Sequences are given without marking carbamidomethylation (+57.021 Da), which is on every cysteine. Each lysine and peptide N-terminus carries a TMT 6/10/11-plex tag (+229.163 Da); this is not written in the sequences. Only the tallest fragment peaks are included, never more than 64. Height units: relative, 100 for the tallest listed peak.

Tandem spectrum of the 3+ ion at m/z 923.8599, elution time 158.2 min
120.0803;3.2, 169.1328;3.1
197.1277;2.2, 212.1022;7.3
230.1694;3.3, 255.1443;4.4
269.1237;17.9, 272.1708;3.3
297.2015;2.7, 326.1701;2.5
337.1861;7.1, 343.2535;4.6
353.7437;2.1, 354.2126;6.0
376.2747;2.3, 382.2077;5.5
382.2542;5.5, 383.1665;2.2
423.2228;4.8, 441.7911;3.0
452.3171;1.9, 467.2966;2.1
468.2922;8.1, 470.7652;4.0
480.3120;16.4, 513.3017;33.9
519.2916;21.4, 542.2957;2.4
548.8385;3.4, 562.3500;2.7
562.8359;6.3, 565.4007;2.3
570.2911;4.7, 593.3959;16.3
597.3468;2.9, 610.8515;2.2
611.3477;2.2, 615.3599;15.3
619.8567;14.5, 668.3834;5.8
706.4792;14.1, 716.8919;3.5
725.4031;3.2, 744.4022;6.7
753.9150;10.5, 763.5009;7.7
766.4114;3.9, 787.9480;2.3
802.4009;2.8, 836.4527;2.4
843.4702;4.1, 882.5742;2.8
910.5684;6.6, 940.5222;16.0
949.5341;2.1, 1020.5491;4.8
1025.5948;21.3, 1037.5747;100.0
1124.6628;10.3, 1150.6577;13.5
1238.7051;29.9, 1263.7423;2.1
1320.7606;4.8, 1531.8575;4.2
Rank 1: LHLLGFDVNPNGLLPPVEFPVPR [0.99]
Modified residues: only the fixed ones
Precursor error: -0.1 ppm
Matched intensity: 93%
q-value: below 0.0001
Organism: Felis catus
Ion assignments:
120.0803 → F immonium
169.1328 → int. PV-CO
197.1277 → int. PV
212.1022 → int. NP
230.1694 → intact tag
255.1443 → y2-NH3
269.1237 → int. PNG
272.1708 → y2
297.2015 → b3++
326.1701 → int. PVE
343.2535 → b1
353.7437 → b4++
354.2126 → y3-NH3
382.2077 → int. PNGL
382.2542 → b5++
383.1665 → int. NPNG
423.2228 → int. PPVE
452.3171 → a2
468.2922 → y4
470.7652 → y8++
480.3120 → b2
513.3017 → b7++
519.2916 → y9++
562.8359 → b8++
565.4007 → a3
570.2911 → int. PPVEF
593.3959 → b3
610.8515 → b9-H2O++
611.3477 → b9-NH3++
615.3599 → y5
619.8567 → b9++
668.3834 → b10++
706.4792 → b4
716.8919 → b11-NH3++
725.4031 → b11++
744.4022 → y6
753.9150 → b12++
763.5009 → b5
843.4702 → y7
882.5742 → a6
910.5684 → b6
940.5222 → y8
1020.5491 → y9-NH3
1025.5948 → b7
1037.5747 → y9
1124.6628 → b8
1150.6577 → y10
1238.7051 → b9
1263.7423 → y11
1320.7606 → y12
1531.8575 → y14

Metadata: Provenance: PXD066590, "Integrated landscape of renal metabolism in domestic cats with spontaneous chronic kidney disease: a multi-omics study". The origin of the sample is Felis catus. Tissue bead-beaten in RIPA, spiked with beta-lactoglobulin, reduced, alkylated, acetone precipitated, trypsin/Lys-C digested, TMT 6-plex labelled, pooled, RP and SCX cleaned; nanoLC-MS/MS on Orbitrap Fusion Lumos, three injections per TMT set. Sample details: material: kidney cortex. The enzyme used for digestion was trypsin. Acquisition was done on Orbitrap Fusion Lumos.